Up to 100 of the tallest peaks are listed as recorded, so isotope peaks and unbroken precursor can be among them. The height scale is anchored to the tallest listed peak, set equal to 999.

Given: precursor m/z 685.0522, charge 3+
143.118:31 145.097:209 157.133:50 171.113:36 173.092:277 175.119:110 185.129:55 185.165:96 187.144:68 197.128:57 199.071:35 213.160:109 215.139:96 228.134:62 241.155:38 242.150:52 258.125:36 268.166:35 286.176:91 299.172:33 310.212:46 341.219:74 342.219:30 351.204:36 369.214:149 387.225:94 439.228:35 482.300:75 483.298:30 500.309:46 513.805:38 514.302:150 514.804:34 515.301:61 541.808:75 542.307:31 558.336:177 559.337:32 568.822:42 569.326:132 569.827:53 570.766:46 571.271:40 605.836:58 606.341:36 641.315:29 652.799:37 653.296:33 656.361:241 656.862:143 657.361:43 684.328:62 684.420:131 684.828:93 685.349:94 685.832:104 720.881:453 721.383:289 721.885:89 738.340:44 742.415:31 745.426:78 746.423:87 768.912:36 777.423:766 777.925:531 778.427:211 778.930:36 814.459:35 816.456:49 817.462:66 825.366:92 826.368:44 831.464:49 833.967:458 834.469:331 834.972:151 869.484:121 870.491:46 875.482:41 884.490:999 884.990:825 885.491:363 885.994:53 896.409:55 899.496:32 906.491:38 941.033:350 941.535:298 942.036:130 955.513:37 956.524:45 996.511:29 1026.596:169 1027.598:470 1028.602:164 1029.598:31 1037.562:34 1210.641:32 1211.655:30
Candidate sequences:
  TAITLLETQGRPVDAQALR, very high, 99%
Mods: none
Monoisotopic mass: 2052.1328 Da
Mass error: +1.0 ppm
Matched intensity: 70%
Bond coverage: 11 of 18
Neutral mass: 2052.135 Da
Residues the ladder does not order: T1-A2, G10-R11, P12-D14, A15-L18
Annotation: 145.097: a2+; 157.133: internal AI-CO; 173.092: b2+; 175.119: y1+; 185.129: internal AI; 187.144: internal IT-CO; 197.128: internal PV; 215.139: internal IT; 268.166: b3-H2O+; 286.176: b3+; 369.214: b4-H2O+; 387.225: b4+; 482.300: b5-H2O+; 500.309: b5+; 541.808: y10++; 542.307: y10++ iso1; 558.336: y5+; 559.337: y5+ iso1; 605.836: y11++; 606.341: y11++ iso1; 656.361: y12++; 656.862: y12++ iso1; 657.361: y12++ iso2; 720.881: y13++; 721.383: y13++ iso1; 721.885: y13++ iso2; 768.912: y14-NH3++; 777.423: y14++; 777.925: y14++ iso1; 778.427: y14++ iso2; 778.930: y14++ iso3; 833.967: y15++; 834.469: y15++ iso1; 834.972: y15++ iso2; 869.484: y8+; 870.491: y8+ iso1; 875.482: y16-H2O++; 884.490: y16++; 884.990: y16++ iso1; 885.491: y16++ iso2; 885.994: y16++ iso3; 941.033: y17++; 941.535: y17++ iso1; 942.036: y17++ iso2
Probably mixed in: VLQPLAGATLVER (2+, m/z 683.91): 213.160: b2+; 341.219: b3+; 745.426: y7+; 816.456: y8+; 1026.596: y10+

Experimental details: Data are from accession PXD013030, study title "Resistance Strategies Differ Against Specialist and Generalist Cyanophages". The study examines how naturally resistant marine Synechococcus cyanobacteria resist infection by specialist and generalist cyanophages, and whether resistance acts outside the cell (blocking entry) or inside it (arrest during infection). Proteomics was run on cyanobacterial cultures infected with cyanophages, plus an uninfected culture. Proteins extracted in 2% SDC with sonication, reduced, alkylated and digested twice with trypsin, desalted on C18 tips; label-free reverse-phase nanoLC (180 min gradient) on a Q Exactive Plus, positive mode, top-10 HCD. Conditions of this sample: organism: Synechococcus; treatment: cyanophage infection. Proteolytic enzyme: trypsin. Method used for fragmentation: HCD.